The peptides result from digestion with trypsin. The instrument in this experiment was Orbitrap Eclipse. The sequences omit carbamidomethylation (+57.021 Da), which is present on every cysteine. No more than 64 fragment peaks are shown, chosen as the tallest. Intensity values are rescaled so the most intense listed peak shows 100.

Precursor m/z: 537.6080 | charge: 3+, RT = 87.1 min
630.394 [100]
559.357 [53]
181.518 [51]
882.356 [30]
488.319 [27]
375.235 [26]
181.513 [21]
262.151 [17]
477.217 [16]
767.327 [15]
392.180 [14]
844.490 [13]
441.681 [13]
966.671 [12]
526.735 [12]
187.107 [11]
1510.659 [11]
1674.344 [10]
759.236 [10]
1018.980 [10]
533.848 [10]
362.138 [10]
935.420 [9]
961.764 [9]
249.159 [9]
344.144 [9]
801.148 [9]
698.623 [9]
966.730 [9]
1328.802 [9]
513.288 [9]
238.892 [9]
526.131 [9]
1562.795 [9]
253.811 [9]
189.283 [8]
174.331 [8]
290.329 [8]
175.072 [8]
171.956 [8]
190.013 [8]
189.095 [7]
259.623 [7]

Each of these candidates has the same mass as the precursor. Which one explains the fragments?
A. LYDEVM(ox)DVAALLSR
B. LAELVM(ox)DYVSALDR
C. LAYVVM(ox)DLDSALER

LYDEVM(ox)DVAALLSR, listed as A. b and y ions matched in the spectrum: 9 for A, 0 for B and 0 for C.

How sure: 99%
Explained peaks: 249.159 a2, 262.151 y2, 344.144 internal-DEV, 362.138 internal-VM(ox)D, 375.235 y3, 392.180 b3, 488.319 y4, 559.357 y5, 630.394 y6, 767.327 b6, 844.490 y8, 882.356 b7